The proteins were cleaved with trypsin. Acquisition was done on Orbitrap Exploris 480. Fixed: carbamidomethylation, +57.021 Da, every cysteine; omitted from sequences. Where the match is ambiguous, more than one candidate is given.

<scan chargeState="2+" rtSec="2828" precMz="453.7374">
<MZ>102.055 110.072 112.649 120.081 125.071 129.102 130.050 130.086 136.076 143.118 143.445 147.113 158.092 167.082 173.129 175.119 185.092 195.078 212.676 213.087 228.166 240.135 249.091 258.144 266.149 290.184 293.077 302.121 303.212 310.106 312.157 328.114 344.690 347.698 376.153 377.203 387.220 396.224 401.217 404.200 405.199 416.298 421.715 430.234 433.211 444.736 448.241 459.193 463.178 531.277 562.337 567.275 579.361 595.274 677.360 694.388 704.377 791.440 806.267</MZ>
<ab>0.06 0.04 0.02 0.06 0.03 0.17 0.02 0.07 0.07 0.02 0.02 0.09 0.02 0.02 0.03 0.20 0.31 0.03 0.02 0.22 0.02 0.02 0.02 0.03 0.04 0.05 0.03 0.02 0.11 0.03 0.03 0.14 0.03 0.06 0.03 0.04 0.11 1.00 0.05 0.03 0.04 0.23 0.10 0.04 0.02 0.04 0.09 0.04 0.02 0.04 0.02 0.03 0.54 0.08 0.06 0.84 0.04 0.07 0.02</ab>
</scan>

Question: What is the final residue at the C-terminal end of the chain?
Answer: R = arginine.

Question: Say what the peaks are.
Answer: y1+ +R (175.12); y2+ +K (303.21); y3+ +L (416.30); y4+ +Y (579.36); y4++ (290.18); y5+ +D (694.39); y5++ (347.70); y6+ +P (791.44); y6++ (396.22); b2+ +DP (213.09); b3+ +D (328.11); y1-NH3+ (158.09); y4-NH3+ (562.34); y5-NH3+ (677.36); y6-H2O++ (387.22); b2-H2O+ (195.08); b3-H2O+ (310.11); a2+ (185.09); parent-H2O++ (444.74); PDY internal (376.15); immonium Y (136.08)

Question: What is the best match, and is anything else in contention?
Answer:
1. DPDYLKR	0.99